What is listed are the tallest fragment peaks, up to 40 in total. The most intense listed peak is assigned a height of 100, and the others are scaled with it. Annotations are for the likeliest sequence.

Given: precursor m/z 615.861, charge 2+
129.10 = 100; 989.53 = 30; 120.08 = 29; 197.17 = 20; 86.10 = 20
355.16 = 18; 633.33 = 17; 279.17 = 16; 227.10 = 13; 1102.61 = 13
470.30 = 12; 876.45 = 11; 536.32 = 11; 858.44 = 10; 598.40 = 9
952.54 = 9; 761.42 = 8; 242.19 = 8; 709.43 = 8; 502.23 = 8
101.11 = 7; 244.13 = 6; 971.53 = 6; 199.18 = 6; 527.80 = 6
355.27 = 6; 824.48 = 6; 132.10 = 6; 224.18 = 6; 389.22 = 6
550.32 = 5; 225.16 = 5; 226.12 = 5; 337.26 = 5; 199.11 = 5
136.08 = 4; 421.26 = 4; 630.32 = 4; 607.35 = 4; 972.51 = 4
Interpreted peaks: {"y8": 989.53, "F immonium": 120.08, "L/I immonium": 86.10, "int. PEQ": 355.16, "y5": 633.33, "y2": 279.17, "int. PE": 227.10, "y9": 1102.61, "b4": 470.30, "y7": 876.45, "y7-H2O": 858.44, "b5": 598.40, "b8": 952.54, "y6": 761.42, "b2": 242.19, "int. PEQF": 502.23, "a1": 101.11, "int. DK": 244.13, "y8-H2O": 971.53, "b3": 355.27, "b7": 824.48, "y1": 132.10, "b2-H2O": 224.18, "y3-H2O": 389.22, "b9²⁺": 550.32, "b2-NH3": 225.16, "b3-H2O": 337.26, "int. PE-CO": 199.11, "parent-NH3²⁺": 607.35, "y8-NH3": 972.51}
Sequence: KLLDKPEQFL, 99%
Modifications: none
Formula: C58H95N13O16
Calculated monoisotopic mass: 1229.7020 Da
Intensity explained: 65%
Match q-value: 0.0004
Protein's organism: Homo sapiens
Neutral mass: 1229.707 Da
Residues the ladder does not order: P6-E7

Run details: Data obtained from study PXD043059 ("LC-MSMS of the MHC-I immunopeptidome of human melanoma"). The sample derives from Homo sapiens. Experimental condition: extract: MHC class I immunoprecipitated peptides. No digest: the peptides were measured without adding a protease. Instrument | orbitrap.